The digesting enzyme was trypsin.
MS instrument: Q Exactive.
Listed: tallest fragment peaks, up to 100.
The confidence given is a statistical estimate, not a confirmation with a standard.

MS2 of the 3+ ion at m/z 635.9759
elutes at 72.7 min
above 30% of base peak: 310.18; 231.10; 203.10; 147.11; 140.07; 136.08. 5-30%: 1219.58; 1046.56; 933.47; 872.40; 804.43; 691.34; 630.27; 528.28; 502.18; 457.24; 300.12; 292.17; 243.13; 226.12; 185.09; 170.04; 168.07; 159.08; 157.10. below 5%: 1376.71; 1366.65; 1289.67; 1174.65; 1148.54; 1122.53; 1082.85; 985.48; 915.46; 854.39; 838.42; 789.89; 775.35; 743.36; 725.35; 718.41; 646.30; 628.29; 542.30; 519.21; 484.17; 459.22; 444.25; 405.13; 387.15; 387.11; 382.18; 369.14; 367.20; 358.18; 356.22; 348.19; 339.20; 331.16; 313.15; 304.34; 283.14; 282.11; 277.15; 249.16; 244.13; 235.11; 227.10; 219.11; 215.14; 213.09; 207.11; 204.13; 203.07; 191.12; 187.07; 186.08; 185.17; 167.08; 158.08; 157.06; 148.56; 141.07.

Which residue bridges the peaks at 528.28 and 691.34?
The gap amounts to 163.06; the matching residue is tyrosine (Y) at residue mass 163.06.

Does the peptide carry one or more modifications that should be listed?
No modification to report.

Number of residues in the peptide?
16 amino acid residues.

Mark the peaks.
y1 +K = 147.11, y2 +Y = 310.18, y3 +F = 457.24, y4 +A = 528.28, y5 +Y = 691.34, y6 +L = 804.43, y7 +E = 933.47, y8 +L = 1046.56, y9 +K = 1174.65, y10 +D = 1289.67, y11 +S = 1376.71, y13^2 +SD = 789.89, y14^2 +P = 838.42, b2 +TE = 231.10, b13^2 = 725.35, y2-H2O = 292.17, y7-H2O = 915.46, b2-H2O = 213.09, a2 = 203.10, int. PS-CO = 157.10, int. PS-H2O = 167.08, int. PS = 185.09, int. AF-CO = 191.12, int. SD = 203.07, int. YA-CO = 207.11, int. LE-CO = 215.14, int. AF = 219.11, int. EP = 227.10, int. YA = 235.11, int. LE = 243.13, int. DK = 244.13, int. LY-CO = 249.16, int. LY = 277.15, int. PSD-H2O = 282.11, int. PSD = 300.12, int. SDK-H2O = 313.15, int. SDK = 331.16, int. LYA = 348.19, int. LEL = 356.22, int. YAF = 382.18, int. PSDS = 387.15, int. SDSD = 405.13, int. SDKL = 444.25, int. PSDSD = 502.18, int. PSDSDK = 630.27, imm(Y) = 136.08

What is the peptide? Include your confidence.
TEPSDSDKLELYAFYK
Probability: 99%